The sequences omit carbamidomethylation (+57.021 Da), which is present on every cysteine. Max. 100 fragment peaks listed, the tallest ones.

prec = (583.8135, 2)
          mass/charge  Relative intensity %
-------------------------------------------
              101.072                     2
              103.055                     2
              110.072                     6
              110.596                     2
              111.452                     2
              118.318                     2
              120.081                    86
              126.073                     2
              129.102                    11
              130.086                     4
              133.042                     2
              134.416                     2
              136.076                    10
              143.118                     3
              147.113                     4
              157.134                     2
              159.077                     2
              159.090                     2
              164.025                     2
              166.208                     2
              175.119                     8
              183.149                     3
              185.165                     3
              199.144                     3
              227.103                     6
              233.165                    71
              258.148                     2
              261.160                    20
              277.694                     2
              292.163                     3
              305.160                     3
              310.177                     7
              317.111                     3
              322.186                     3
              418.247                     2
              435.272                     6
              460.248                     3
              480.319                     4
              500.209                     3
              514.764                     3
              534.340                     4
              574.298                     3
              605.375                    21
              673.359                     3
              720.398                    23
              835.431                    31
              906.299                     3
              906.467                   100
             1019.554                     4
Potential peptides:
* FLADDAVLFR | near certain, 99%
Modifications: none
Intensity explained: 77%
From protein: Dynein heavy chain at 16F (Dhc16F, Q9VWZ3)
Location: 1623-1632
Peak identities:
  175.119 y1 +R
  322.186 y2 +F
  435.272 y3 +L
  534.340 y4 +V
  605.375 y5 +A
  720.398 y6 +D
  835.431 y7 +D
  906.467 y8 +A
  1019.554 y9 +L
  261.160 b2 +FL
  305.160 y2-17
  418.247 y3-17
  233.165 a2
  120.081 Imm-F

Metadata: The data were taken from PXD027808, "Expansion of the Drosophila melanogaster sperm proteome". The sample is from Drosophila melanogaster. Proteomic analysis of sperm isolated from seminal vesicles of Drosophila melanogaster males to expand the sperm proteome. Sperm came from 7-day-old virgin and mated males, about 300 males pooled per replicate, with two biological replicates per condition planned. The sample: strain: w1118; material: sperm from seminal vesicles; time: 7 days old; medium: cornmeal medium. Digest: trypsin. Source instrument: Q Exactive.